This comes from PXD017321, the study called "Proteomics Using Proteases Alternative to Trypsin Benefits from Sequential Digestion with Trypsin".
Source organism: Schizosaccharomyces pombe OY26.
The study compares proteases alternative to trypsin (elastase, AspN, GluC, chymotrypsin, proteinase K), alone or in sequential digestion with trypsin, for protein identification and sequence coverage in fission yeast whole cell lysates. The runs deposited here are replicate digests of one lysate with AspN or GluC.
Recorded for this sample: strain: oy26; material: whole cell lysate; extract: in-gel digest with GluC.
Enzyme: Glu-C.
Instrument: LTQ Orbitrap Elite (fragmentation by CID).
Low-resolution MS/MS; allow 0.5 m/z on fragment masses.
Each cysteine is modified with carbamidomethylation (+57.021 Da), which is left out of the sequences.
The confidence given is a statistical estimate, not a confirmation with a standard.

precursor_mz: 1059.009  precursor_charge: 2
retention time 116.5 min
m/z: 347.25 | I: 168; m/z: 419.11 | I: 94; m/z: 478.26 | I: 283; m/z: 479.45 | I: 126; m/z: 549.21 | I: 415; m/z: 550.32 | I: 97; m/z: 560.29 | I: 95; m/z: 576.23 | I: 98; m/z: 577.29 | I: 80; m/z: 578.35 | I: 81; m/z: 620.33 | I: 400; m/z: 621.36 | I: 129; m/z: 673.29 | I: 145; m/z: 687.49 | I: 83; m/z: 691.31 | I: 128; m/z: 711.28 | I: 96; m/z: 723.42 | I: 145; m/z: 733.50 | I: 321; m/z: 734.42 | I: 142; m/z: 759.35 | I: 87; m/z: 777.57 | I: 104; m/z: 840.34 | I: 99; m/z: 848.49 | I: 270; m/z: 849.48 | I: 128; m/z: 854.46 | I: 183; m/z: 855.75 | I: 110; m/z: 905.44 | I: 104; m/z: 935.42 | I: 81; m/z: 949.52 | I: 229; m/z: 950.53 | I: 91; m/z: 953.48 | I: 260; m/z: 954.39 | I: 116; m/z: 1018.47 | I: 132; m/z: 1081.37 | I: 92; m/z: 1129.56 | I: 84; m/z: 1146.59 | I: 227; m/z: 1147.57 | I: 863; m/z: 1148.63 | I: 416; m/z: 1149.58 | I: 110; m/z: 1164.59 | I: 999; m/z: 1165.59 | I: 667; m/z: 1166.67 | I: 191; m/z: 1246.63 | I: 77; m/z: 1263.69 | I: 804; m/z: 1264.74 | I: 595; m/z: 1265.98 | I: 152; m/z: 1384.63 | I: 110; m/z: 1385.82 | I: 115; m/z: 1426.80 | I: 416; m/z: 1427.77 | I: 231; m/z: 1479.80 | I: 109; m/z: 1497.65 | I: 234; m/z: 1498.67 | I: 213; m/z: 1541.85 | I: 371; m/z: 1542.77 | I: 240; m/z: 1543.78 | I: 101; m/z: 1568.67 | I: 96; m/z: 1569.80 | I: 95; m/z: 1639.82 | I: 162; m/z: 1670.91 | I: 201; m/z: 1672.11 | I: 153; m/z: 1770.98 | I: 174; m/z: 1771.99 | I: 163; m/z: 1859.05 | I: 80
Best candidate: LEGFEDYVQSTDIAAMSKL
P(correct): 0.99
Chemical formula: C93H145N21O33S; Intensity explained: 81%; Bonds covered: 13 of 18; From protein: Elongation factor 1-beta (tef5, O74173); Location: 196-214; Protein's organism: Schizosaccharomyces pombe; Residues the ladder does not order: L1-F4, S17-L19
Peak annotations:
m/z: 347.25 | I: 168 <y3>; m/z: 419.11 | I: 94 <n/a>; m/z: 478.26 | I: 283 <y4>; m/z: 479.45 | I: 126 <n/a>; m/z: 549.21 | I: 415 <y5>; m/z: 550.32 | I: 97 <y5 13C>; m/z: 560.29 | I: 95 <n/a>; m/z: 576.23 | I: 98 <b5>; m/z: 577.29 | I: 80 <n/a>; m/z: 578.35 | I: 81 <n/a>; m/z: 620.33 | I: 400 <y6>; m/z: 621.36 | I: 129 <y6 13C>; m/z: 673.29 | I: 145 <b6-H2O>; m/z: 687.49 | I: 83 <n/a>; m/z: 691.31 | I: 128 <b6>; m/z: 711.28 | I: 96 <n/a>; m/z: 723.42 | I: 145 <n/a>; m/z: 733.50 | I: 321 <y7>; m/z: 734.42 | I: 142 <y7 13C>; m/z: 759.35 | I: 87 <n/a>; m/z: 777.57 | I: 104 <n/a>; m/z: 840.34 | I: 99 <n/a>; m/z: 848.49 | I: 270 <y8>; m/z: 849.48 | I: 128 <y8 13C>; m/z: 854.46 | I: 183 <b7>; m/z: 855.75 | I: 110 <n/a>; m/z: 905.44 | I: 104 <n/a>; m/z: 935.42 | I: 81 <b8-H2O>; m/z: 949.52 | I: 229 <y9>; m/z: 950.53 | I: 91 <y9 13C>; m/z: 953.48 | I: 260 <b8>; m/z: 954.39 | I: 116 <b8 13C>; m/z: 1018.47 | I: 132 <n/a>; m/z: 1081.37 | I: 92 <b9>; m/z: 1129.56 | I: 84 <n/a>; m/z: 1146.59 | I: 227 <y11-H2O>; m/z: 1147.57 | I: 863 <y11-NH3>; m/z: 1148.63 | I: 416 <y11-NH3 13C>; m/z: 1149.58 | I: 110 <n/a>; m/z: 1164.59 | I: 999 <y11>; m/z: 1165.59 | I: 667 <y11 13C>; m/z: 1166.67 | I: 191 <n/a>; m/z: 1246.63 | I: 77 <y12-NH3>; m/z: 1263.69 | I: 804 <y12>; m/z: 1264.74 | I: 595 <y12 13C>; m/z: 1265.98 | I: 152 <n/a>; m/z: 1384.63 | I: 110 <b12>; m/z: 1385.82 | I: 115 <b12 13C>; m/z: 1426.80 | I: 416 <y13>; m/z: 1427.77 | I: 231 <y13 13C>; m/z: 1479.80 | I: 109 <n/a>; m/z: 1497.65 | I: 234 <b13>; m/z: 1498.67 | I: 213 <b13 13C>; m/z: 1541.85 | I: 371 <y14>; m/z: 1542.77 | I: 240 <y14 13C>; m/z: 1543.78 | I: 101 <n/a>; m/z: 1568.67 | I: 96 <b14>; m/z: 1569.80 | I: 95 <b14 13C>; m/z: 1639.82 | I: 162 <b15>; m/z: 1670.91 | I: 201 <y15>; m/z: 1672.11 | I: 153 <y15 13C>; m/z: 1770.98 | I: 174 <n/a>; m/z: 1771.99 | I: 163 <n/a>; m/z: 1859.05 | I: 80 <n/a>